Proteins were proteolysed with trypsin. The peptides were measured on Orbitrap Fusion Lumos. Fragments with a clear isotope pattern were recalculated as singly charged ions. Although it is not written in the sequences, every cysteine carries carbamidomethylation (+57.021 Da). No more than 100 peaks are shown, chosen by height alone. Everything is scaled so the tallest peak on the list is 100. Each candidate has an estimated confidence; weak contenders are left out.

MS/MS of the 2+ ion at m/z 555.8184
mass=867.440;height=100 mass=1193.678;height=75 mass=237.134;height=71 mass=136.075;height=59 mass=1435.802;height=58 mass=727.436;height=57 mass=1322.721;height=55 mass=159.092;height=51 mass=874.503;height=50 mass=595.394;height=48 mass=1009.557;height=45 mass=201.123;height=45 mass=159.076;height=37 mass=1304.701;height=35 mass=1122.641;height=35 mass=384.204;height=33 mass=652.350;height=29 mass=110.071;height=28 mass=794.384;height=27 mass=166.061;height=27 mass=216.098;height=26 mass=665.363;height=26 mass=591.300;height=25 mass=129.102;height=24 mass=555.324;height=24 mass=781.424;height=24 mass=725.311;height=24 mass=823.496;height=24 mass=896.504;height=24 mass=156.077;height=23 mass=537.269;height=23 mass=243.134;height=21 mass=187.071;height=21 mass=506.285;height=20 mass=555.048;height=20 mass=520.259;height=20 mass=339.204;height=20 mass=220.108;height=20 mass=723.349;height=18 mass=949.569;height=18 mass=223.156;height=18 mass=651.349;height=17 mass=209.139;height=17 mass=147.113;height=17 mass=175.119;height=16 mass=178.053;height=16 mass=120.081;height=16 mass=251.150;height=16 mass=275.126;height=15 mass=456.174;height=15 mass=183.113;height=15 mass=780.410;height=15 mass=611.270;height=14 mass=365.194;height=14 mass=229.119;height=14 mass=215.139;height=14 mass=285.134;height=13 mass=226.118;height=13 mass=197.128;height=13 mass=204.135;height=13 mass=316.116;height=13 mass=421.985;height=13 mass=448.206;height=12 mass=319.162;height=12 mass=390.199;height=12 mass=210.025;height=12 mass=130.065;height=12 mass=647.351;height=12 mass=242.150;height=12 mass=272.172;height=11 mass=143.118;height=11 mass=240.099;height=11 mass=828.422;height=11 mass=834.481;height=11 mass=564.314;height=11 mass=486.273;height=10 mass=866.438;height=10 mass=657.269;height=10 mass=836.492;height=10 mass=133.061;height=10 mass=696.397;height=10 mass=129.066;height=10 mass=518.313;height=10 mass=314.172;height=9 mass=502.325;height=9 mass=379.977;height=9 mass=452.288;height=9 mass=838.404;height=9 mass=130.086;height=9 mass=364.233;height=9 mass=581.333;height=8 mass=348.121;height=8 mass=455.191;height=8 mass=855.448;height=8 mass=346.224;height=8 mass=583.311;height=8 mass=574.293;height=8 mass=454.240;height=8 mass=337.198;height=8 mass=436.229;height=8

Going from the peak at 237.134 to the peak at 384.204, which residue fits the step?
Between the peaks lies a gap of 147.070, matching phenylalanine (F), for which the residue mass is 147.068.

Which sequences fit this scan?
VHFPQILEK
How sure: 95%
Alternative assignments: nothing close

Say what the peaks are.
imm. H = 110.071; imm. F = 120.081; y1-H2O = 129.102; y1-NH3 = 130.086; y1 = 147.113; a2 = 209.139; b2 = 237.134; b3 = 384.204; y4 = 502.325; y8++ = 506.285; b5-H2O = 591.300; y6 = 727.436; y7 = 874.503

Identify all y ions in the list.
y1, y4, y6, y7 and y8.

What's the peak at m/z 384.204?
Ion: b3. m/z: 384.204. Corresponds to the first 3 residues (VHF), charge 1+.